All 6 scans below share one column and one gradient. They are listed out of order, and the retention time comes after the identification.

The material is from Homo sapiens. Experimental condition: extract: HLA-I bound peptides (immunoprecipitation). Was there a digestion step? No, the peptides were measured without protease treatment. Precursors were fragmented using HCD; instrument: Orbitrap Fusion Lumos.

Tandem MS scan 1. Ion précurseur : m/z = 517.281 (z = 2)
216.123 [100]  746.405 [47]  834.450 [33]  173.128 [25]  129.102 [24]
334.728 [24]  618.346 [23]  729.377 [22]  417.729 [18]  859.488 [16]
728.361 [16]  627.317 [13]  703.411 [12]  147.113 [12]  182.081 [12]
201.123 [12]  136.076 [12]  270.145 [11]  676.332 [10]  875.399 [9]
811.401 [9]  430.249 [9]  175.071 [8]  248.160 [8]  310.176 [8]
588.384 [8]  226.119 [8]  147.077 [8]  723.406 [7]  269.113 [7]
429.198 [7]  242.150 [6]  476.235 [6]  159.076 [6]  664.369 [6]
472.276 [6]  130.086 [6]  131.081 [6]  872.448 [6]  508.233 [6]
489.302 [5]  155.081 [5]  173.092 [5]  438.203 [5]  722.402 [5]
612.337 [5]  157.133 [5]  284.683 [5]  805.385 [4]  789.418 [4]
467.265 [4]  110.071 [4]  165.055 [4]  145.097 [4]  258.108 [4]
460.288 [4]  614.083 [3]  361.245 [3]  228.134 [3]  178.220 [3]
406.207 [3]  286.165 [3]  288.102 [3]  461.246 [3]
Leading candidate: SSIQEQITK
Chance of being right: 99%
Next best: none
Peak labels:
216.123 [100] [?]  746.405 [47] [y6]  834.450 [33] [?]  173.128 [25] [?]  129.102 [24] [y1-H2O]
334.728 [24] [?]  618.346 [23] [y5]  729.377 [22] [y6-NH3]  417.729 [18] [?]  859.488 [16] [y7]
728.361 [16] [?]  627.317 [13] [?]  703.411 [12] [?]  147.113 [12] [y1]  182.081 [12] [?]
201.123 [12] [?]  136.076 [12] [?]  270.145 [11] [b3-H2O]  676.332 [10] [?]  875.399 [9] [?]
811.401 [9] [?]  430.249 [9] [y7 2+]  175.071 [8] [b2]  248.160 [8] [y2]  310.176 [8] [?]
588.384 [8] [?]  226.119 [8] [?]  147.077 [8] [a2]  723.406 [7] [?]  269.113 [7] [?]
429.198 [7] [?]  242.150 [6] [?]  476.235 [6] [?]  159.076 [6] [?]  664.369 [6] [?]
472.276 [6] [y4-NH3]  130.086 [6] [y1-NH3]  131.081 [6] [?]  872.448 [6] [?]  508.233 [6] [?]
489.302 [5] [y4]  155.081 [5] [?]  173.092 [5] [?]  438.203 [5] [?]  722.402 [5] [?]
612.337 [5] [?]  157.133 [5] [?]  284.683 [5] [?]  805.385 [4] [?]  789.418 [4] [?]
467.265 [4] [?]  110.071 [4] [?]  165.055 [4] [?]  145.097 [4] [?]  258.108 [4] [?]
460.288 [4] [?]  614.083 [3] [?]  361.245 [3] [y3]  228.134 [3] [?]  178.220 [3] [?]
406.207 [3] [?]  286.165 [3] [?]  288.102 [3] [?]  461.246 [3] [?]
Recorded at 39.5 min

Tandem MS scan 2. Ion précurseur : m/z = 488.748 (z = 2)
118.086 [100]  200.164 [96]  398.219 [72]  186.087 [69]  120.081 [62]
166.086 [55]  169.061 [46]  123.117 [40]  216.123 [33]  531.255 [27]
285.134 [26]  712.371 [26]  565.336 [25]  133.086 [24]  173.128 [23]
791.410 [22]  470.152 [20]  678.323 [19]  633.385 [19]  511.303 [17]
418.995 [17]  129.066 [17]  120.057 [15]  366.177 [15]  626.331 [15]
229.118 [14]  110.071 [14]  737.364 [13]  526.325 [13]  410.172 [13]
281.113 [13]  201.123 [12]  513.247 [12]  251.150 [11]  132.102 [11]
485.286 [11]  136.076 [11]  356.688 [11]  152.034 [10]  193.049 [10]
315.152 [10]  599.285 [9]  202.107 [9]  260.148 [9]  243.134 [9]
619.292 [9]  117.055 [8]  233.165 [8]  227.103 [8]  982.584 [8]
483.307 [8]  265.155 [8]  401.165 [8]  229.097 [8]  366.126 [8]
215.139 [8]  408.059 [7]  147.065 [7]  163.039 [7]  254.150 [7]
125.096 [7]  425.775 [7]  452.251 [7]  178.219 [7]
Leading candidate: GQLFHIDF
Chance of being right: 99%
Next best: none
Peak labels:
118.086 [100] [?]  200.164 [96] [?]  398.219 [72] [int(LFH)]  186.087 [69] [b2]  120.081 [62] [immonium F]
166.086 [55] [y1]  169.061 [46] [b2-NH3]  123.117 [40] [?]  216.123 [33] [?]  531.255 [27] [y4]
285.134 [26] [?]  712.371 [26] [?]  565.336 [25] [?]  133.086 [24] [?]  173.128 [23] [?]
791.410 [22] [y6]  470.152 [20] [?]  678.323 [19] [y5]  633.385 [19] [?]  511.303 [17] [int(LFHI)]
418.995 [17] [?]  129.066 [17] [?]  120.057 [15] [?]  366.177 [15] [int(HID)]  626.331 [15] [?]
229.118 [14] [?]  110.071 [14] [immonium H]  737.364 [13] [?]  526.325 [13] [?]  410.172 [13] [?]
281.113 [13] [y2]  201.123 [12] [?]  513.247 [12] [y4-H2O]  251.150 [11] [?]  132.102 [11] [?]
485.286 [11] [?]  136.076 [11] [?]  356.688 [11] [?]  152.034 [10] [?]  193.049 [10] [?]
315.152 [10] [?]  599.285 [9] [?]  202.107 [9] [?]  260.148 [9] [?]  243.134 [9] [?]
619.292 [9] [?]  117.055 [8] [?]  233.165 [8] [?]  227.103 [8] [?]  982.584 [8] [?]
483.307 [8] [?]  265.155 [8] [?]  401.165 [8] [?]  229.097 [8] [?]  366.126 [8] [?]
215.139 [8] [?]  408.059 [7] [?]  147.065 [7] [?]  163.039 [7] [?]  254.150 [7] [?]
125.096 [7] [?]  425.775 [7] [?]  452.251 [7] [?]  178.219 [7] [?]
Recorded at 86.3 min

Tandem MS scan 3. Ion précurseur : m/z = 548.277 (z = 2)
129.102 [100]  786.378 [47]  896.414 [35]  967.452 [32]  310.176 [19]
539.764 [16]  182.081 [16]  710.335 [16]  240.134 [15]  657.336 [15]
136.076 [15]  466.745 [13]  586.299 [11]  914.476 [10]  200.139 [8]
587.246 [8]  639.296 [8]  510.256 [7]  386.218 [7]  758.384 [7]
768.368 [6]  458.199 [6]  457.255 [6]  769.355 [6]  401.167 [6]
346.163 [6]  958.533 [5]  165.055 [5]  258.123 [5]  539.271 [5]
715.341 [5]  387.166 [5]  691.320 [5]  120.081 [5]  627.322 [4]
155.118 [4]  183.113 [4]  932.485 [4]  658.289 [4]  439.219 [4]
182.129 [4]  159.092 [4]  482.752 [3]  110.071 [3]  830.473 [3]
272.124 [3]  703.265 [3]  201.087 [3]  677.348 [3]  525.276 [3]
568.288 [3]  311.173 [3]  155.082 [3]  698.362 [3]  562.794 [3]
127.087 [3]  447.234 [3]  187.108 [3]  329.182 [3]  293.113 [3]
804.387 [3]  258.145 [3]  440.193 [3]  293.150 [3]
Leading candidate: KAWAEAEKY
Chance of being right: 99%
Next best: none
Peak labels:
129.102 [100] [?]  786.378 [47] [b7]  896.414 [35] [y7]  967.452 [32] [y8]  310.176 [19] [y2]
539.764 [16] [precursor-NH3 2+]  182.081 [16] [y1]  710.335 [16] [y6]  240.134 [15] [int(EK-H2O)]  657.336 [15] [b6]
136.076 [15] [immonium Y]  466.745 [13] [?]  586.299 [11] [b5]  914.476 [10] [b8]  200.139 [8] [b2]
587.246 [8] [?]  639.296 [8] [y5]  510.256 [7] [y4]  386.218 [7] [b3]  758.384 [7] [a7]
768.368 [6] [b7-H2O]  458.199 [6] [?]  457.255 [6] [b4]  769.355 [6] [b7-NH3]  401.167 [6] [int(AEAE)]
346.163 [6] [?]  958.533 [5] [?]  165.055 [5] [?]  258.123 [5] [int(AW)]  539.271 [5] [precursor-H2O 2+]
715.341 [5] [?]  387.166 [5] [int(WAE)]  691.320 [5] [?]  120.081 [5] [?]  627.322 [4] [?]
155.118 [4] [?]  183.113 [4] [b2-NH3]  932.485 [4] [?]  658.289 [4] [?]  439.219 [4] [y3]
182.129 [4] [b2-H2O]  159.092 [4] [immonium W]  482.752 [3] [?]  110.071 [3] [?]  830.473 [3] [?]
272.124 [3] [int(AEA)]  703.265 [3] [?]  201.087 [3] [int(AE)]  677.348 [3] [?]  525.276 [3] [?]
568.288 [3] [b5-H2O]  311.173 [3] [int(AEK-H2O)]  155.082 [3] [?]  698.362 [3] [?]  562.794 [3] [?]
127.087 [3] [?]  447.234 [3] [?]  187.108 [3] [?]  329.182 [3] [int(AEK)]  293.113 [3] [?]
804.387 [3] [?]  258.145 [3] [int(EK)]  440.193 [3] [y7-NH3 2+]  293.150 [3] [y2-NH3]
Recorded at 40.2 min

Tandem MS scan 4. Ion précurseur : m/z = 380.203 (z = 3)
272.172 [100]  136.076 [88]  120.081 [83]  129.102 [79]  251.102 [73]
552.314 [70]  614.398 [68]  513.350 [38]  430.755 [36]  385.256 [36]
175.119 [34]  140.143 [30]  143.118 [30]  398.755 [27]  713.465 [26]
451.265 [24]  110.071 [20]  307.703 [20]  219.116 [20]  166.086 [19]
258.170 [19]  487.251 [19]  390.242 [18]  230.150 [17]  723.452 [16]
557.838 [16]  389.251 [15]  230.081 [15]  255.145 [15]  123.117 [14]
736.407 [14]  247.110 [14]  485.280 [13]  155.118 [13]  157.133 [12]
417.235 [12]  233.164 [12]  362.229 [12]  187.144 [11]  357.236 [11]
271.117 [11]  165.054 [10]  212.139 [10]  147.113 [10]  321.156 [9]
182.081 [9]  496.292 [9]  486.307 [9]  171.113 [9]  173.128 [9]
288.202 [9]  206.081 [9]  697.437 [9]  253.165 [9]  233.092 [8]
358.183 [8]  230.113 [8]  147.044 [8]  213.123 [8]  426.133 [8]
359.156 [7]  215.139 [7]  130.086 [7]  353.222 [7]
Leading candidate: DYM(ox)VTKIPR
Chance of being right: 99%
Next best: none
Peak labels:
272.172 [100] [y2]  136.076 [88] [immonium Y]  120.081 [83] [?]  129.102 [79] [?]  251.102 [73] [a2]
552.314 [70] [?]  614.398 [68] [y5]  513.350 [38] [y4]  430.755 [36] [y7 2+]  385.256 [36] [y3]
175.119 [34] [y1]  140.143 [30] [?]  143.118 [30] [?]  398.755 [27] [y7-CH4SO 2+]  713.465 [26] [y6]
451.265 [24] [?]  110.071 [20] [?]  307.703 [20] [y5 2+]  219.116 [20] [?]  166.086 [19] [?]
258.170 [19] [?]  487.251 [19] [?]  390.242 [18] [?]  230.150 [17] [?]  723.452 [16] [?]
557.838 [16] [?]  389.251 [15] [?]  230.081 [15] [?]  255.145 [15] [y2-NH3]  123.117 [14] [?]
736.407 [14] [?]  247.110 [14] [?]  485.280 [13] [?]  155.118 [13] [?]  157.133 [12] [?]
417.235 [12] [?]  233.164 [12] [?]  362.229 [12] [?]  187.144 [11] [?]  357.236 [11] [y6 2+]
271.117 [11] [?]  165.054 [10] [?]  212.139 [10] [?]  147.113 [10] [?]  321.156 [9] [?]
182.081 [9] [?]  496.292 [9] [?]  486.307 [9] [?]  171.113 [9] [?]  173.128 [9] [?]
288.202 [9] [?]  206.081 [9] [?]  697.437 [9] [?]  253.165 [9] [?]  233.092 [8] [?]
358.183 [8] [?]  230.113 [8] [?]  147.044 [8] [?]  213.123 [8] [?]  426.133 [8] [b3]
359.156 [7] [?]  215.139 [7] [?]  130.086 [7] [?]  353.222 [7] [?]
Recorded at 44.5 min

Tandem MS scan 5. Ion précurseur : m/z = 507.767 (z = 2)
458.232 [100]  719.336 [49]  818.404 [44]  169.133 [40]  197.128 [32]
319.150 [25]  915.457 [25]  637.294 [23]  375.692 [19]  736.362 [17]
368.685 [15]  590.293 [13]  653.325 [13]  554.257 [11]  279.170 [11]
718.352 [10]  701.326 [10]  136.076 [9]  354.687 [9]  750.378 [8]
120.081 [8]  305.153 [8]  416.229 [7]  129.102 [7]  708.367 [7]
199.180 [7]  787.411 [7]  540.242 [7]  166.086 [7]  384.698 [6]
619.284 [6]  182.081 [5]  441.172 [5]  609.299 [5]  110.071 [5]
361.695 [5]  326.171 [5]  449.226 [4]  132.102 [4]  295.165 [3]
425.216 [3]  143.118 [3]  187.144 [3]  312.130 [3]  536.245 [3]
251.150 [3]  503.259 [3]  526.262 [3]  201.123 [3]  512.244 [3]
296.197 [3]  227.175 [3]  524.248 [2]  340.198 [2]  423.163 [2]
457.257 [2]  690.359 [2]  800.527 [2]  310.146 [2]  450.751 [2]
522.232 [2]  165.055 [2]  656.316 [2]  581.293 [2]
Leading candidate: VPVESSHLF
Chance of being right: 99%
Next best: none
Peak labels:
458.232 [100] [y8 2+]  719.336 [49] [y6]  818.404 [44] [y7]  169.133 [40] [a2]  197.128 [32] [b2]
319.150 [25] [?]  915.457 [25] [y8]  637.294 [23] [int(PVESSH)]  375.692 [19] [?]  736.362 [17] [b7]
368.685 [15] [b7 2+]  590.293 [13] [y5]  653.325 [13] [?]  554.257 [11] [?]  279.170 [11] [y2]
718.352 [10] [b7-H2O]  701.326 [10] [y6-H2O]  136.076 [9] [?]  354.687 [9] [?]  750.378 [8] [?]
120.081 [8] [immonium F]  305.153 [8] [?]  416.229 [7] [y3]  129.102 [7] [?]  708.367 [7] [a7]
199.180 [7] [?]  787.411 [7] [?]  540.242 [7] [?]  166.086 [7] [y1]  384.698 [6] [?]
619.284 [6] [?]  182.081 [5] [?]  441.172 [5] [int(ESSH)]  609.299 [5] [?]  110.071 [5] [immonium H]
361.695 [5] [?]  326.171 [5] [int(PVE)]  449.226 [4] [y8-H2O 2+]  132.102 [4] [?]  295.165 [3] [?]
425.216 [3] [int(SSHL)]  143.118 [3] [?]  187.144 [3] [?]  312.130 [3] [int(SSH)]  536.245 [3] [?]
251.150 [3] [int(HL)]  503.259 [3] [y4]  526.262 [3] [?]  201.123 [3] [?]  512.244 [3] [?]
296.197 [3] [b3]  227.175 [3] [?]  524.248 [2] [?]  340.198 [2] [?]  423.163 [2] [?]
457.257 [2] [?]  690.359 [2] [?]  800.527 [2] [?]  310.146 [2] [?]  450.751 [2] [?]
522.232 [2] [?]  165.055 [2] [?]  656.316 [2] [?]  581.293 [2] [b6-H2O]
Recorded at 62.1 min

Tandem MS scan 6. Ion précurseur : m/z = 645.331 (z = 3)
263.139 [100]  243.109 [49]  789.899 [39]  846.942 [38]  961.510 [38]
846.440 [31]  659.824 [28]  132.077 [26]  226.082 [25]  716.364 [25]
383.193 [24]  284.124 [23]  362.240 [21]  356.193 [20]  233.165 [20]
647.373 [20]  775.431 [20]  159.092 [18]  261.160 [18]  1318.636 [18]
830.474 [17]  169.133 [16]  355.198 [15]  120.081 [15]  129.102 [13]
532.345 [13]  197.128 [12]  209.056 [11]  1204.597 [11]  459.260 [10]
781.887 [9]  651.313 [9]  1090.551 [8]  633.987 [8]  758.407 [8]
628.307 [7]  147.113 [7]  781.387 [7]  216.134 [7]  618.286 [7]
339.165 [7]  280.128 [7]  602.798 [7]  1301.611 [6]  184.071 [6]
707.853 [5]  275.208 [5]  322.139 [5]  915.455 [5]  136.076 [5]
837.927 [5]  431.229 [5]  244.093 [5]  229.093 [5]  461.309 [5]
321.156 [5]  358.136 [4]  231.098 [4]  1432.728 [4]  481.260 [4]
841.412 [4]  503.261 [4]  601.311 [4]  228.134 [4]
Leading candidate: NQLFINNEWQDAVSKK
Chance of being right: 99%
Next best: none
Peak labels:
263.139 [100] [?]  243.109 [49] [b2]  789.899 [39] [y13 2+]  846.942 [38] [y14 2+ isotope]  961.510 [38] [y8]
846.440 [31] [y14 2+]  659.824 [28] [y11 2+]  132.077 [26] [?]  226.082 [25] [b2-NH3]  716.364 [25] [y12 2+]
383.193 [24] [?]  284.124 [23] [?]  362.240 [21] [y3]  356.193 [20] [b3]  233.165 [20] [int(LF-CO)]
647.373 [20] [y6]  775.431 [20] [y7]  159.092 [18] [immonium W]  261.160 [18] [int(LF)]  1318.636 [18] [y11]
830.474 [17] [?]  169.133 [16] [?]  355.198 [15] [?]  120.081 [15] [immonium F]  129.102 [13] [y1-H2O]
532.345 [13] [y5]  197.128 [12] [?]  209.056 [11] [?]  1204.597 [11] [y10]  459.260 [10] [?]
781.887 [9] [y13-NH3 2+ isotope]  651.313 [9] [y11-NH3 2+]  1090.551 [8] [y9]  633.987 [8] [?]  758.407 [8] [y7-NH3]
628.307 [7] [?]  147.113 [7] [y1]  781.387 [7] [y13-NH3 2+]  216.134 [7] [int(SK)]  618.286 [7] [?]
339.165 [7] [b3-NH3]  280.128 [7] [?]  602.798 [7] [y10 2+]  1301.611 [6] [y11-NH3]  184.071 [6] [?]
707.853 [5] [y12-NH3 2+]  275.208 [5] [y2]  322.139 [5] [?]  915.455 [5] [?]  136.076 [5] [?]
837.927 [5] [y14-NH3 2+]  431.229 [5] [?]  244.093 [5] [int(NE)]  229.093 [5] [int(NN)]  461.309 [5] [y4]
321.156 [5] [?]  358.136 [4] [int(NNE)]  231.098 [4] [?]  1432.728 [4] [?]  481.260 [4] [y8 2+]
841.412 [4] [?]  503.261 [4] [b4]  601.311 [4] [?]  228.134 [4] [int(IN)]
Recorded at 68.2 min